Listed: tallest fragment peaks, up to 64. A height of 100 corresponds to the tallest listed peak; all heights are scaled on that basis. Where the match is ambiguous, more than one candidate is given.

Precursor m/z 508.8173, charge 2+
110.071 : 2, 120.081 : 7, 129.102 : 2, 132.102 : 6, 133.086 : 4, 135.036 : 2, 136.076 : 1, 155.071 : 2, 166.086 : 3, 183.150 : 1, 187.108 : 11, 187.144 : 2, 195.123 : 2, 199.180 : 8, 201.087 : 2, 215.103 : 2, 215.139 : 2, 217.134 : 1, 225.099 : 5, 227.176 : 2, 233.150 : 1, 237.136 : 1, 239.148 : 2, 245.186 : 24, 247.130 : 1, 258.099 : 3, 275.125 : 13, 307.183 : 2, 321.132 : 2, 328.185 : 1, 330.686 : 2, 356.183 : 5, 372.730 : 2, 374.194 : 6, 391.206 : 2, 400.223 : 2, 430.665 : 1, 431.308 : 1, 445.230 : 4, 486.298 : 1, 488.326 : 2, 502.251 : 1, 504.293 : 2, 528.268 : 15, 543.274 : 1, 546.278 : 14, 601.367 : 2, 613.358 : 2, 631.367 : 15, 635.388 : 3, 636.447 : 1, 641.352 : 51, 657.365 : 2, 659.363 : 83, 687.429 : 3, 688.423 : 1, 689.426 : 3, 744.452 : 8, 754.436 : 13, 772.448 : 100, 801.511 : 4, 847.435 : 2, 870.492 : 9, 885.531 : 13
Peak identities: 110.07 imm H | 132.10 y1 | 187.14 int(TI-CO) | 215.14 int(TI) | 227.18 y2-H2O | 237.14 int(HV) | 245.19 y2 | 247.13 a2 | 275.13 b2 | 356.18 b3-H2O | 374.19 b3 | 445.23 b4 | 528.27 b5-H2O | 546.28 b5 | 631.37 a6 | 641.35 b6-H2O | 659.36 b6 | 744.45 a7 | 754.44 b7-H2O | 772.45 b7 | 885.53 b8
Peptide candidates:
1. HHVATIILI [confident, 99%]
Mods: none
Chemical formula: C48H81N13O11
Error: +2.2 ppm
Cleavages seen: 7 of 8

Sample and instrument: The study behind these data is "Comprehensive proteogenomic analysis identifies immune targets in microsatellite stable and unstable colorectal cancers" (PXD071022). The specimen is from Homo sapiens. Conditions of this sample: material: primary tumor tissue (colon); clinical group: colorectal adenocarcinoma; extract: HLA class I peptides (W6/32 immunoprecipitation). The spectra come from peptides that were not subjected to protease digestion. The experiment used Orbitrap Ascend as its mass spectrometer.